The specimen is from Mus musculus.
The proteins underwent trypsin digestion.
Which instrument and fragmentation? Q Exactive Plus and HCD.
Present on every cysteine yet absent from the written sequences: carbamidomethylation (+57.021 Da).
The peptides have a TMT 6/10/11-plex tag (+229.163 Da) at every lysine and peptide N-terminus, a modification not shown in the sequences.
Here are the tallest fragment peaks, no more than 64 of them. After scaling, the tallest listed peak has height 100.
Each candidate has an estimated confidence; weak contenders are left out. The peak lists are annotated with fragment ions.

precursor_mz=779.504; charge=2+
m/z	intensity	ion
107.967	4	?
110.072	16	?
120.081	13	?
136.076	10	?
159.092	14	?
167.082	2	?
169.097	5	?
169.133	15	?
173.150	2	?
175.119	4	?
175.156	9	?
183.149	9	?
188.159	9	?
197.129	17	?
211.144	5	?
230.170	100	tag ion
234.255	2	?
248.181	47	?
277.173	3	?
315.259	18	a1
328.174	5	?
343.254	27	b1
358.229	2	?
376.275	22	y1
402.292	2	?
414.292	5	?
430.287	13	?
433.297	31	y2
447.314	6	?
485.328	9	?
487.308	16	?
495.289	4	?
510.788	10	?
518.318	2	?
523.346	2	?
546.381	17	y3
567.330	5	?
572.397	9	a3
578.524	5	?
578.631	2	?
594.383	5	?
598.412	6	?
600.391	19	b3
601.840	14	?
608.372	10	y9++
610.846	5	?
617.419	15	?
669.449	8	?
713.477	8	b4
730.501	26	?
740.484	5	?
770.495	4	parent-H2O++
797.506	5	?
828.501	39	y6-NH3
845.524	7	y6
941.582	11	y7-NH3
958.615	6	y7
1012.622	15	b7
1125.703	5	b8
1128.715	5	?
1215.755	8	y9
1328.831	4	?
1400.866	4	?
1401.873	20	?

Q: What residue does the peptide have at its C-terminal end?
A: The residue is lysine (K).

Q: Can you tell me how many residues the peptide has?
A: Its length is 10 residues.

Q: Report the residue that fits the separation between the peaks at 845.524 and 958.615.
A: That is a gap of 113.091, so it matches leucine or isoleucine (L/I) (residue mass 113.084).

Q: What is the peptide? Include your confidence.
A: LTRLAVQ[Deamidated]IGK, probability 98%

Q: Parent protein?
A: Plasma membrane calcium-transporting ATPase 4 (Atp2b4, Q6Q477), residues 357 to 366.

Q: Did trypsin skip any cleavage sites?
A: Missed sites: 1, after R3.

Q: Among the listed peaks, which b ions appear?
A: b1, b3, b4, b7 and b8.

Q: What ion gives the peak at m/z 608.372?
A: The peak at m/z 608.372 is assigned to y9++, which represents the last 9 residues (TRLAVQIGK), charge 2+.